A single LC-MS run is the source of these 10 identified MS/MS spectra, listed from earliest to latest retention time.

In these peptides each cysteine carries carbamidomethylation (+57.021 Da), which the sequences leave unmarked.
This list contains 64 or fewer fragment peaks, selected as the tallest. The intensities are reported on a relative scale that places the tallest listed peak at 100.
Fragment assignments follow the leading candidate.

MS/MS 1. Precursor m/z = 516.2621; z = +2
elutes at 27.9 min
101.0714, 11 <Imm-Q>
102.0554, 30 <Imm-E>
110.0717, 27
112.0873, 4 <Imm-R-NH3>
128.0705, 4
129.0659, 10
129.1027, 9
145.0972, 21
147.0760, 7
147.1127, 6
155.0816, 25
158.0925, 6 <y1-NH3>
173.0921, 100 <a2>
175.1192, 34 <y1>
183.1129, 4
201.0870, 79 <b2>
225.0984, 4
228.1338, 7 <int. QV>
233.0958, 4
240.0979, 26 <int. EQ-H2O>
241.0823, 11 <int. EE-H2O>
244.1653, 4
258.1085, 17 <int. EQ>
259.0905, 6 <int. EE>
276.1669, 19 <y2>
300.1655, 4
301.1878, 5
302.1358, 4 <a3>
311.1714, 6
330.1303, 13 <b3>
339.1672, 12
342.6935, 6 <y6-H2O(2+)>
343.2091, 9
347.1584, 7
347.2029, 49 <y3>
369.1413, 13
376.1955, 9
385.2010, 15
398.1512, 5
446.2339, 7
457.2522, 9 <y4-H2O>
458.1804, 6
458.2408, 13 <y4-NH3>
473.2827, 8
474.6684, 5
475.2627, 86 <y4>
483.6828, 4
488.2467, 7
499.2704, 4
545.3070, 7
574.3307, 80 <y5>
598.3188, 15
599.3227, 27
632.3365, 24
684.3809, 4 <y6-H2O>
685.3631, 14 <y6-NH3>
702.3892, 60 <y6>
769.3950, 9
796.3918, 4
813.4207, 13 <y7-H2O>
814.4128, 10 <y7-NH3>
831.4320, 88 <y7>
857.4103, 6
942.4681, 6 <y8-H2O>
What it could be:
#1 AEEQVQATR (confident, 99%)

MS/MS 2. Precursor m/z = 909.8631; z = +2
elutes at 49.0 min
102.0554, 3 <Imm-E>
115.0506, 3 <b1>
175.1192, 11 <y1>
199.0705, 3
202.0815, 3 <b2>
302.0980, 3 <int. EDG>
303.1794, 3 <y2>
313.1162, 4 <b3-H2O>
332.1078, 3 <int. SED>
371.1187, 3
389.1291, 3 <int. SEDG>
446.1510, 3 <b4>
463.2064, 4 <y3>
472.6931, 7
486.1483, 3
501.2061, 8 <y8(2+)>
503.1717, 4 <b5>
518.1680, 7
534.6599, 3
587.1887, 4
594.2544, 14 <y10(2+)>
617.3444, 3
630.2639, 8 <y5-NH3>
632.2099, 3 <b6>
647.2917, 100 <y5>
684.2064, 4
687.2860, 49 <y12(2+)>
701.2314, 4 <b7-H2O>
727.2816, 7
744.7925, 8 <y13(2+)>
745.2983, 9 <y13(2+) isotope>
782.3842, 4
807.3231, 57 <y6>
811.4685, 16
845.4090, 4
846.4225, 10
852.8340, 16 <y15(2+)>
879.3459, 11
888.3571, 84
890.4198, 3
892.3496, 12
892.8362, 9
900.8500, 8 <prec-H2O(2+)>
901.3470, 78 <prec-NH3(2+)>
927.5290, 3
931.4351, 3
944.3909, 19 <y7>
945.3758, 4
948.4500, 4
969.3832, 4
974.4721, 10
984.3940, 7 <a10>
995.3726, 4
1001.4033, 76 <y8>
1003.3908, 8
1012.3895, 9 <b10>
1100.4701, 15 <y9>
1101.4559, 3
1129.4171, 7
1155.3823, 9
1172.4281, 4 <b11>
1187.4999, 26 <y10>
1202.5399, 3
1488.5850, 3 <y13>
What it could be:
#1 [Carbamyl]-ASEDGESVGHCPSCQR (confident, 99%)

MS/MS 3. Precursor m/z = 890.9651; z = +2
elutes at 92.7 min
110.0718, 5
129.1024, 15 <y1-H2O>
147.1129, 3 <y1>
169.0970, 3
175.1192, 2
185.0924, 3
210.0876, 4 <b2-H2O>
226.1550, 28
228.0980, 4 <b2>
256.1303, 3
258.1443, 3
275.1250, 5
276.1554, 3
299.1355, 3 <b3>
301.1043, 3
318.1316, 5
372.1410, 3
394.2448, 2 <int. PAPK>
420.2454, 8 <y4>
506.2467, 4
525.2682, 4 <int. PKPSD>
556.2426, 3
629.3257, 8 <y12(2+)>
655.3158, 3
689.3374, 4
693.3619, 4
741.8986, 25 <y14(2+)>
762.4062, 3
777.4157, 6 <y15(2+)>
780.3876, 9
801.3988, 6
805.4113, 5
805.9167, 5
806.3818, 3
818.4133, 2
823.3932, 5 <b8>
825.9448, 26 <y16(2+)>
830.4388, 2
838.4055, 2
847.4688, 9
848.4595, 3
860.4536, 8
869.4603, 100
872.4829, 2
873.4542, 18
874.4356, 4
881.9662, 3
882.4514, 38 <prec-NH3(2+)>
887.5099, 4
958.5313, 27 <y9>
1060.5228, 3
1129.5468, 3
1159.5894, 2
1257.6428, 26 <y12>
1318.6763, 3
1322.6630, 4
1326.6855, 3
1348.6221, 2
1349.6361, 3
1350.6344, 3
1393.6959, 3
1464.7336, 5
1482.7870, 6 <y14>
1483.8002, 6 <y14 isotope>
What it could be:
#1 [Carbamyl]-SPAPKPSDLRPGDVSSK (confident, 99%)

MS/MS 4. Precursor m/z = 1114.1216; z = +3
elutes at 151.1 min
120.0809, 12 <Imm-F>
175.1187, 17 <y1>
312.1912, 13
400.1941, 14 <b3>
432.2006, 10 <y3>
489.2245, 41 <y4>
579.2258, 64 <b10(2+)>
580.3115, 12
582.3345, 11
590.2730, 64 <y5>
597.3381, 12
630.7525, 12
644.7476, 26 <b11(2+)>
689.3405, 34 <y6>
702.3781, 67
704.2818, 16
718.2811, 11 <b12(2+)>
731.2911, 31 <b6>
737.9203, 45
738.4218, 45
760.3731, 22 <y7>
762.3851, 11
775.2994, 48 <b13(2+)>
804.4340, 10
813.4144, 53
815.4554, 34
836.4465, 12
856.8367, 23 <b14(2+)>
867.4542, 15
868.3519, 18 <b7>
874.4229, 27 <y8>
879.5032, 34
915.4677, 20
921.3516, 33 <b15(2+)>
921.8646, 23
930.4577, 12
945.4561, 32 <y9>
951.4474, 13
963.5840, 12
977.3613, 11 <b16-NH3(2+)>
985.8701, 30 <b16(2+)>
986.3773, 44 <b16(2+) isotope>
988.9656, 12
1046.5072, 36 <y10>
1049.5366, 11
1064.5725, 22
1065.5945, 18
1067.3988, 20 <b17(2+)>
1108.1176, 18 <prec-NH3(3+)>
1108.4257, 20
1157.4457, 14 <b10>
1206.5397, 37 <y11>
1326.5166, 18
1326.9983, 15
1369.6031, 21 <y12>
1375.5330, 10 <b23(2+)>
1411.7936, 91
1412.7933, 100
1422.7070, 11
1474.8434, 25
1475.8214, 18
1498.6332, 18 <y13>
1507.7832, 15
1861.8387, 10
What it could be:
#1 RQDSEDHSSDMFNYEEYCTANAVTGPCR isolated at M+1 (probable, 90%)

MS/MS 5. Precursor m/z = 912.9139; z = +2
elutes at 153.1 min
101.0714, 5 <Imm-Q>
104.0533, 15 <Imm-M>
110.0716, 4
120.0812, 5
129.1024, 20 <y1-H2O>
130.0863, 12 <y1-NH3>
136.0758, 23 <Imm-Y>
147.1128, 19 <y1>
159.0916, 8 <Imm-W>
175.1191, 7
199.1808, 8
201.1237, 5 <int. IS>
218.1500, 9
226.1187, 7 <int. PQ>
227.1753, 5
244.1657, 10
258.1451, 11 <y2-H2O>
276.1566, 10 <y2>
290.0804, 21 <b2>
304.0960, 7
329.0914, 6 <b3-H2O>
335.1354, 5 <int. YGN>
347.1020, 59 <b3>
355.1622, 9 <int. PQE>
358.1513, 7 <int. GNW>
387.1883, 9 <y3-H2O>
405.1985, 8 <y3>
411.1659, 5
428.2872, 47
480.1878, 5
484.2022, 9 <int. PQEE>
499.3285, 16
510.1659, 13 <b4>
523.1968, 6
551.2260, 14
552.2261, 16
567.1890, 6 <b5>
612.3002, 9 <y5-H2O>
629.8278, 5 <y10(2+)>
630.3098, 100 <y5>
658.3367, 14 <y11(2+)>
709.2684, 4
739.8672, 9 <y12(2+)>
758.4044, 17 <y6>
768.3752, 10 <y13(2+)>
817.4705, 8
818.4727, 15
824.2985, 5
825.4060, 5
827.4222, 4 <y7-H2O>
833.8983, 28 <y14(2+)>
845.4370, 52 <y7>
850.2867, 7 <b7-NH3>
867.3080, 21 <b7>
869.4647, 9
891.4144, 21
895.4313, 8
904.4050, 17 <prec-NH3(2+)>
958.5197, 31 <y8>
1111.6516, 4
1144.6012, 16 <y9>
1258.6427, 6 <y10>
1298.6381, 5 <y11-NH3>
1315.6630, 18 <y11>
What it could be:
#1 [Carbamyl]-DMGYGNWISKPQEEK (confident, 99%)

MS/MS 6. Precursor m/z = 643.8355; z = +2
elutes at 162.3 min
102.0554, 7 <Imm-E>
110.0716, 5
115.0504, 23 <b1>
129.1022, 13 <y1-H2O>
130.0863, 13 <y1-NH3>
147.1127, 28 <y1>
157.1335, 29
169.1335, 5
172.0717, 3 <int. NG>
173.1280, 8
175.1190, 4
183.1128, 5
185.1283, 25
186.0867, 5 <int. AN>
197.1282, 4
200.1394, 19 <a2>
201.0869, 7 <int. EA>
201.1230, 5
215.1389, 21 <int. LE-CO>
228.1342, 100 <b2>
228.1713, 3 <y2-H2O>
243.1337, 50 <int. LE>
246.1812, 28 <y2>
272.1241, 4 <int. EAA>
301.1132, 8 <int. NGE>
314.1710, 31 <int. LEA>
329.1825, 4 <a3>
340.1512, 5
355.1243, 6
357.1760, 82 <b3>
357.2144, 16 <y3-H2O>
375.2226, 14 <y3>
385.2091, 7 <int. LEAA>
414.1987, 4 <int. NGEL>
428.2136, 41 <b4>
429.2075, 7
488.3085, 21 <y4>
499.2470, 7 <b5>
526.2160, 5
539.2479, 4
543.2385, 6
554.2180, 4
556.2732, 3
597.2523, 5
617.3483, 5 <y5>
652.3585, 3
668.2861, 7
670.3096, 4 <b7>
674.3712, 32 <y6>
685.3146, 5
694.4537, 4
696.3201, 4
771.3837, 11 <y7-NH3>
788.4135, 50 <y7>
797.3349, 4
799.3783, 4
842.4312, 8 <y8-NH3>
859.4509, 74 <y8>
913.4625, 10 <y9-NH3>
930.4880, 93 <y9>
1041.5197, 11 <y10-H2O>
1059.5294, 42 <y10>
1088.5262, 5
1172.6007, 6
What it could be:
#1 [Carbamyl]-ALEAANGELEVK (confident, 99%)

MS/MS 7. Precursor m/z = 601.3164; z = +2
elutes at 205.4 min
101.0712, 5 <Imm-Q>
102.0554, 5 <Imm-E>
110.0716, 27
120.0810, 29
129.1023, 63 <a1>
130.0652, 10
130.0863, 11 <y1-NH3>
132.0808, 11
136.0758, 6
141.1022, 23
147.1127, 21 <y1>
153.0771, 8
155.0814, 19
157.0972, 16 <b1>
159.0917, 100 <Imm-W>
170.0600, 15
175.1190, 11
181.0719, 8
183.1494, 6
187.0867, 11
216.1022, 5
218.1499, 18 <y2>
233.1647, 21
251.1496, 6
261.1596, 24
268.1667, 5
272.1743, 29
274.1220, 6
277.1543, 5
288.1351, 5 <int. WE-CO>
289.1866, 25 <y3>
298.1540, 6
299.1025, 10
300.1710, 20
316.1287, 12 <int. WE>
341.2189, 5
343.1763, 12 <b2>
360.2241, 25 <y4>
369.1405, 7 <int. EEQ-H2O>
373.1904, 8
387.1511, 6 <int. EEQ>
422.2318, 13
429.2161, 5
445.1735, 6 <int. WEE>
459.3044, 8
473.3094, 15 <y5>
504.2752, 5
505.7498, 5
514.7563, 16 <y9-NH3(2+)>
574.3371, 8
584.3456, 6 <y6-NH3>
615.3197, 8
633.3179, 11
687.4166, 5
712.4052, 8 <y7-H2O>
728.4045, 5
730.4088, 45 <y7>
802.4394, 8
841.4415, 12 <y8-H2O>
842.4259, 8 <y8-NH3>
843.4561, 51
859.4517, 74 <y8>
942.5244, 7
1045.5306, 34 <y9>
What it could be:
#1 [Carbamyl]-LWEEQLAAAK (confident, 99%)

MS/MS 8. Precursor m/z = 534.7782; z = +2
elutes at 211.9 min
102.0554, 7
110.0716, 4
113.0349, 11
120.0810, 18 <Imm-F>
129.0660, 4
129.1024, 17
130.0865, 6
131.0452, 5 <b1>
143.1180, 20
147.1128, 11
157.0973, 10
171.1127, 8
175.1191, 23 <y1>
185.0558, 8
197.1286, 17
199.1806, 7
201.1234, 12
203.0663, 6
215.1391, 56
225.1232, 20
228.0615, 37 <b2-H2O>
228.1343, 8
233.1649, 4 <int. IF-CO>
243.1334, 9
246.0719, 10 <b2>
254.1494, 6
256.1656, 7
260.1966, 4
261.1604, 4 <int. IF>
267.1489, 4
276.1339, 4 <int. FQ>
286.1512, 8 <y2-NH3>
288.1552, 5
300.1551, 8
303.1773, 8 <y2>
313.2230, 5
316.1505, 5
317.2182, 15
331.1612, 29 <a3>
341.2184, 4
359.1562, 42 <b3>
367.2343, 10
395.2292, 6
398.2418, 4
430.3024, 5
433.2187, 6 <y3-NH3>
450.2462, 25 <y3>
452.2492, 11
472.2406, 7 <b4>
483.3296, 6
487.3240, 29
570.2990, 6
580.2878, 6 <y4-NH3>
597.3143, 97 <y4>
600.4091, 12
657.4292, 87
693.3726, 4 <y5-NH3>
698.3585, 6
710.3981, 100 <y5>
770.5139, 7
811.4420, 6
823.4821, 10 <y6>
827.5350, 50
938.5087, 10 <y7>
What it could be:
#1 [Carbamyl]-SDIIFFQR (confident, 99%)

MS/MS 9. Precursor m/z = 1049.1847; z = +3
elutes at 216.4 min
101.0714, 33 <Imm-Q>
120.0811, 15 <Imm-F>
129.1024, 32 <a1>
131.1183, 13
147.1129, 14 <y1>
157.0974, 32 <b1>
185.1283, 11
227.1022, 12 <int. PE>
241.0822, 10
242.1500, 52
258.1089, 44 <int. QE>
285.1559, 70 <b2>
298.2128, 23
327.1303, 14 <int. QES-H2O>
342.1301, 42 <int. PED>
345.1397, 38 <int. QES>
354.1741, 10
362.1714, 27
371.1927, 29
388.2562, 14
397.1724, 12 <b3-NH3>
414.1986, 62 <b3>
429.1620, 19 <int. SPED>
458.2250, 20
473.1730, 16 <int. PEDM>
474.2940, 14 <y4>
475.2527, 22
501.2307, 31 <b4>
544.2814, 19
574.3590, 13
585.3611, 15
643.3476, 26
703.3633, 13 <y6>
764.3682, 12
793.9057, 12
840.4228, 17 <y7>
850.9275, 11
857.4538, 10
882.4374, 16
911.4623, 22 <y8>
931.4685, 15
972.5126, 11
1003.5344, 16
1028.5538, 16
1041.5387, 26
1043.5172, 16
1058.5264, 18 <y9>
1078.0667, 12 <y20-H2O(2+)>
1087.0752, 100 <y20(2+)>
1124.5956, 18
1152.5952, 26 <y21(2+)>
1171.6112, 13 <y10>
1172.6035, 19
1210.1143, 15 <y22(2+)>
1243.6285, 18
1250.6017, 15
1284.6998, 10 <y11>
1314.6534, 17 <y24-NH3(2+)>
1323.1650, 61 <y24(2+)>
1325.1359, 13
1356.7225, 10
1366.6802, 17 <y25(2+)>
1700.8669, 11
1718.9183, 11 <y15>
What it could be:
#1 [Carbamyl]-LQESPEDMPAGQTPHTVILFAHNDLVDK (confident, 99%)

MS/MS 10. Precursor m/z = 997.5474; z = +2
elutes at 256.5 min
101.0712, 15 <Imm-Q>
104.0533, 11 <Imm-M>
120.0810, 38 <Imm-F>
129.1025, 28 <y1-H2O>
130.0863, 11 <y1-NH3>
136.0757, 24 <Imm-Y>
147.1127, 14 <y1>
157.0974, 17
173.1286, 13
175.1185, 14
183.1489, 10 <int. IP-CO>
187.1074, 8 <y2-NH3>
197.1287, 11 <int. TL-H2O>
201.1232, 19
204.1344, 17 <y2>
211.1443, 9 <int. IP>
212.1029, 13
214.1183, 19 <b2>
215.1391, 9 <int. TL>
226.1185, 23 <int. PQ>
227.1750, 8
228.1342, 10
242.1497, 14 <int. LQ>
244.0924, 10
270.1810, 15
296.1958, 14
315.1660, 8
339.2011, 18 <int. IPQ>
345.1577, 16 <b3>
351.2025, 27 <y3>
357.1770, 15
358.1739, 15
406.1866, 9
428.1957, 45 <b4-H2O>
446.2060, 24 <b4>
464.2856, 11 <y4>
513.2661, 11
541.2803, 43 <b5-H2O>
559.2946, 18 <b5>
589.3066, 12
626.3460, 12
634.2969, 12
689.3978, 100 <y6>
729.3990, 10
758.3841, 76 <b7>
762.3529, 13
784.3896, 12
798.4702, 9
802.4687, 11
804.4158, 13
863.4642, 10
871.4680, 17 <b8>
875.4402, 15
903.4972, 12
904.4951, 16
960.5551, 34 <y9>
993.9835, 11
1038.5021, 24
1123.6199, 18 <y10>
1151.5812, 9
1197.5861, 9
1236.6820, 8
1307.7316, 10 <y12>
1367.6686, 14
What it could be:
#1 [Carbamyl]-GLMTLQALYGTIPQIFGK (confident, 99%)

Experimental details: Derived from Homo sapiens. Protease: trypsin. How were the ions fragmented? By HCD.